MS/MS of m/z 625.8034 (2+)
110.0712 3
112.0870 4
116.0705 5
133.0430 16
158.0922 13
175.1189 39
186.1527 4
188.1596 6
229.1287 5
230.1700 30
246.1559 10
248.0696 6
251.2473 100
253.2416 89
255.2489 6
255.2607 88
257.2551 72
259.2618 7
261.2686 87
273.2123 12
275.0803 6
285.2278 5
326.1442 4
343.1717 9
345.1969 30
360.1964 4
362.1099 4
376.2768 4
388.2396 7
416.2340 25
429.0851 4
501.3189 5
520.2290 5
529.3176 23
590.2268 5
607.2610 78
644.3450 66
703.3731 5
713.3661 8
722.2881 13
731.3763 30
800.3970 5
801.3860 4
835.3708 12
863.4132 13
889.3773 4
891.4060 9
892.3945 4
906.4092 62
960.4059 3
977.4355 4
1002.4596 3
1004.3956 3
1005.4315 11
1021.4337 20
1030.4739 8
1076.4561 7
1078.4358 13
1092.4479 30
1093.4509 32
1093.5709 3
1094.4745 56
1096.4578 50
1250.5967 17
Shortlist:
1) [TMT6plex]-DALDSC[Carbamidomethyl]NAR 99%
Calculated mass: 1249.5924 Da | Precursor error: -0.1 ppm | Matched intensity: 41% | Protein: Cytochrome b-c1 complex subunit 6 (MGAL_10B044473, A0A8B6F031) | Order not shown by the fragments: none
Fragment matches:
immonium R-NH3: 112.09
immonium C(cam): 133.04
y1-NH3: 158.09
y1: 175.12
y2-NH3: 229.13
tag ion: 230.17
y2: 246.16
y3-NH3: 343.17
b1: 345.20
y3: 360.20
internal SC[Carbamidomethyl]N: 362.11
a2: 388.24
b2: 416.23
a3: 501.32
y4: 520.23
b3: 529.32
y5: 607.26
b4: 644.35
b5-H2O: 713.37
y6: 722.29
b5: 731.38
y7: 835.37
a6: 863.41
y8-NH3: 889.38
b6: 891.41
y8: 906.41
parent: 1250.60

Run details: In terms of species, the sample is from Mytilus galloprovincialis. Digested with trypsin. The mass spectrometer was LTQ Orbitrap Elite.